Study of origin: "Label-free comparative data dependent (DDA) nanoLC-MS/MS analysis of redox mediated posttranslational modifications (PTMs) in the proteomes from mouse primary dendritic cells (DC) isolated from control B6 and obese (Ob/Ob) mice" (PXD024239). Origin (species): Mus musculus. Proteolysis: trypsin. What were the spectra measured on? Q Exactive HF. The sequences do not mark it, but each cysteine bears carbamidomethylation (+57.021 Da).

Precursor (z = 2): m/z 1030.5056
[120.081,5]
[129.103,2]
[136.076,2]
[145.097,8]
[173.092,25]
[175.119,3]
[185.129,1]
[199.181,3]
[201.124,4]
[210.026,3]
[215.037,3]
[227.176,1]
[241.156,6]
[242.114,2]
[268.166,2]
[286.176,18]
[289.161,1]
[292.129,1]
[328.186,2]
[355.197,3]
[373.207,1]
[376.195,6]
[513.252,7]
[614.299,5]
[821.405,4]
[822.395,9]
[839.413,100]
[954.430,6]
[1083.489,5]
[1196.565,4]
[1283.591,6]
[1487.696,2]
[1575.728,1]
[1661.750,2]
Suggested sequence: TALLSSGFSLEDPQTHSNR - almost certain
Modified residues: none
Error: -0.2 ppm
Intensity explained: 87%
Protein: Heat shock protein HSP 90-beta (Hsp90ab1, P11499)
Organism: Mus musculus
Precursor neutral mass: 2058.997 Da
Termini: one end was not made by the enzyme
Stretches of unproven order: T1-A2, G7-F8, P13-Q14
Fragment matches: 120.081 is immonium F | 145.097 is a_2 | 173.092 is b_2 | 175.119 is y_1 | 185.129 is AL internal | 199.181 is LL-CO internal | 201.124 is LS internal | 227.176 is LL internal | 268.166 is b_3-H2O | 286.176 is b_3 | 289.161 is y_2 | 292.129 is SGF internal | 376.195 is y_3 | 513.252 is y_4 | 614.299 is y_5 | 821.405 is y_7-H2O | 839.413 is y_7 | 954.430 is y_8 | 1083.489 is y_9 | 1196.565 is y_10 | 1283.591 is y_11 | 1487.696 is y_13 | 1661.750 is y_15